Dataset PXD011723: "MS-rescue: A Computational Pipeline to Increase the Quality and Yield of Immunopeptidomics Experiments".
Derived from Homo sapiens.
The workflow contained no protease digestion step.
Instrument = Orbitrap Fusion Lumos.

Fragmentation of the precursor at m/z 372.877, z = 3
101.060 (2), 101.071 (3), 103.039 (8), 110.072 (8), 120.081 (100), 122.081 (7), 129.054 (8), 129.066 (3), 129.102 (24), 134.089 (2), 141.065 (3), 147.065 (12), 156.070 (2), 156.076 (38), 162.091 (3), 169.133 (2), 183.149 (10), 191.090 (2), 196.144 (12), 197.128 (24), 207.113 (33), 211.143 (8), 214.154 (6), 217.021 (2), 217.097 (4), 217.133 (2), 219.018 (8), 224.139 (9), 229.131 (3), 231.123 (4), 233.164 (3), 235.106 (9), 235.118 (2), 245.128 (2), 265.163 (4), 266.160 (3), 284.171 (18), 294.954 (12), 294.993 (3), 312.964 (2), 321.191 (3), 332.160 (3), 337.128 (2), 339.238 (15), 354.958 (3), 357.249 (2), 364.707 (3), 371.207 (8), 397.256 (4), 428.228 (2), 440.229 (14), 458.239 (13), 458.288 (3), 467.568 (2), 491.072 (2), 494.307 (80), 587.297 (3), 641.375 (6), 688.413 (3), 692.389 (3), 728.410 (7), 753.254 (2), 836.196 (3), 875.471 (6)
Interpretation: QLFSFPIKH
Match probability: 99%
Matched intensity: 67% | Bonds covered: 7 of 8 | Species: Homo sapiens | Observed mass: 1115.609 Da | Stretches of unproven order: Q1-L2
Annotation:
101.060 2 ?
101.071 3 a1
103.039 8 ?
110.072 8 immonium H
120.081 100 immonium F
122.081 7 ?
129.054 8 ?
129.066 3 ?
129.102 24 ?
134.089 2 ?
141.065 3 ?
147.065 12 ?
156.070 2 ?
156.076 38 y1
162.091 3 ?
169.133 2 ?
183.149 10 int(PI-CO)
191.090 2 ?
196.144 12 ?
197.128 24 ?
207.113 33 int(FS-CO)
211.143 8 int(PI)
214.154 6 a2
217.021 2 ?
217.097 4 int(FS-H2O)
217.133 2 int(FP-CO)
219.018 8 ?
224.139 9 b2-H2O
229.131 3 ?
231.123 4 ?
233.164 3 ?
235.106 9 int(FS)
235.118 2 ?
245.128 2 int(FP)
265.163 4 ?
266.160 3 y2-H2O
284.171 18 y2
294.954 12 ?
294.993 3 ?
312.964 2 ?
321.191 3 y5++
332.160 3 int(SFP)
337.128 2 ?
339.238 15 int(PIK)
354.958 3 ?
357.249 2 ?
364.707 3 y6++
371.207 8 b3-H2O
397.256 4 y3
428.228 2 ?
440.229 14 ?
458.239 13 b4-H2O
458.288 3 ?
467.568 2 ?
491.072 2 ?
494.307 80 y4
587.297 3 ?
641.375 6 y5
688.413 3 ?
692.389 3 ?
728.410 7 y6
753.254 2 ?
836.196 3 ?
875.471 6 y7